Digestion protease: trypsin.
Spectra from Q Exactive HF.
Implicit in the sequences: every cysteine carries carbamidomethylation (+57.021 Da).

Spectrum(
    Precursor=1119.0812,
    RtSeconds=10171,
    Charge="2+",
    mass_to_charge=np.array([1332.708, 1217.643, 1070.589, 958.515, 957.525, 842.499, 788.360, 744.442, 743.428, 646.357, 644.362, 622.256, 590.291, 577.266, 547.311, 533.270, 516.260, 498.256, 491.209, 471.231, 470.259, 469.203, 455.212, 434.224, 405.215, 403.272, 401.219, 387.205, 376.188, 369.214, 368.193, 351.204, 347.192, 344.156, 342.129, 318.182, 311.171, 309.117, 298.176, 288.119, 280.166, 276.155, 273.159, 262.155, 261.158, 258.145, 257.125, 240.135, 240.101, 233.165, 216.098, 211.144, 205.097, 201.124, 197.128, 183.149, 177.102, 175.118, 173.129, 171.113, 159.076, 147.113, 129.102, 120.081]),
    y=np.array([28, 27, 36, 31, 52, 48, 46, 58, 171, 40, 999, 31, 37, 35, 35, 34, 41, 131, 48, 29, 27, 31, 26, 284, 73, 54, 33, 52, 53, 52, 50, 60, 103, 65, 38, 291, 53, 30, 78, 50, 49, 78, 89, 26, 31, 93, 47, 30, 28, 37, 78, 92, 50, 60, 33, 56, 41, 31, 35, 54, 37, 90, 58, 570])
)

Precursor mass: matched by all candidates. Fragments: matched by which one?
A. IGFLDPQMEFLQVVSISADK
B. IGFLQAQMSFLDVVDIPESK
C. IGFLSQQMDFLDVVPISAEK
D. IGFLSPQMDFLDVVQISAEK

IGFLSQQMDFLDVVPISAEK, candidate C. Matched b and y ions per candidate: 3 for A, 3 for B, 13 for C and 7 for D.

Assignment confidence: almost certain, 98%
Annotated peaks: {"120.08": "imm(F)", "129.10": "y1-H2O", "147.11": "y1", "159.08": "internal SA", "171.11": "b2", "173.13": "internal LS-CO", "177.10": "internal GF-CO", "183.15": "internal PI-CO", "197.13": "internal VP", "201.12": "internal LS", "205.10": "internal GF", "211.14": "internal PI", "216.10": "internal SQ", "233.17": "internal FL-CO", "257.13": "internal QQ", "258.15": "y2-H2O", "261.16": "internal FL", "276.16": "y2", "280.17": "internal PIS-H2O", "288.12": "internal SAE", "298.18": "internal PIS", "318.18": "b3", "344.16": "internal SQQ", "347.19": "y3", "369.21": "internal PISA", "376.19": "internal DFL", "405.22": "internal GFLS", "434.22": "y4", "498.26": "internal PISAE", "547.31": "y5", "644.36": "y6", "646.36": "b6", "743.43": "y7", "842.50": "y8", "957.53": "y9", "1332.71": "y12"}